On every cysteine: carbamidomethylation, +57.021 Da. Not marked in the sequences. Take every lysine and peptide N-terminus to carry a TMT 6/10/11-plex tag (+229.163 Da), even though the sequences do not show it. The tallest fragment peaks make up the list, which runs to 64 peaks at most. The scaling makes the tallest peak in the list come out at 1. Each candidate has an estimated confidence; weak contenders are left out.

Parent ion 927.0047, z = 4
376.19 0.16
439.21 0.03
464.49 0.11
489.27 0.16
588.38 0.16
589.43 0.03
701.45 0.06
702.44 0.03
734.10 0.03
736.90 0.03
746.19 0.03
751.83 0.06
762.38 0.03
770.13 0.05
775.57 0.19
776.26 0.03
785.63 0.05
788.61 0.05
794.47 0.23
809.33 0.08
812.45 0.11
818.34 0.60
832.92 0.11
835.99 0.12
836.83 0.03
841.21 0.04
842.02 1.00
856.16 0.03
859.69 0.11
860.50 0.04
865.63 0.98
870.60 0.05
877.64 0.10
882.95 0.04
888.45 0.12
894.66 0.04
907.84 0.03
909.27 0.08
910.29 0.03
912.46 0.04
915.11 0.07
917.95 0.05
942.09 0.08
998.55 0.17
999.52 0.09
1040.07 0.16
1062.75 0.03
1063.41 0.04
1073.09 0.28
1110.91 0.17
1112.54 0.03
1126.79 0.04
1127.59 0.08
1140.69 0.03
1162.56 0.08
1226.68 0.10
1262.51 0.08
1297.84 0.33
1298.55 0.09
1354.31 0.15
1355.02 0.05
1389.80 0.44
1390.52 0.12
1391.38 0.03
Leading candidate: IKEEVLS[Phospho]ESEAENQQAGAAALAPEIVIK
Conf.: about even, 60%
Other contenders: IKEEVLSES[Phospho]EAENQQAGAAALAPEIVIK (about even, 40%)
The fragments leave the site open.
Protein match: Anaphase-promoting complex subunit 4 (ANAPC4, Q9UJX5)
Taxon: Homo sapiens
Annotation, assuming the first: 842.02 b10++, 1389.80 b22++, 1297.84 b20++, 998.55 y7, 489.27 y2, 588.38 y3, 376.19 y1, 1354.31 b21++, 812.45 b3-NH3 or y5-H2O, 464.49 y6++, 877.64 b11++, 1226.68 b18++, 999.52 y7 isotope, 1162.56 b16++, 942.09 b12++, 1262.51 b19++, 701.45 y4, 589.43 y3 isotope, 702.44 y4 isotope

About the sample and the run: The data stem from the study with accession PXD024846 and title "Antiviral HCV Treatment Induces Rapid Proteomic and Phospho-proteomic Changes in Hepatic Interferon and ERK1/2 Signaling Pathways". The sample under study is from Homo sapiens. Sample conditions: material: liver biopsy; clinical group: chronic hepatitis C virus infection; treatment: before and after direct-acting antiviral therapy mixed in TMT plex. Note that the instrument was Orbitrap Fusion. Fragment masses are of low resolution, good to about 0.5 m/z.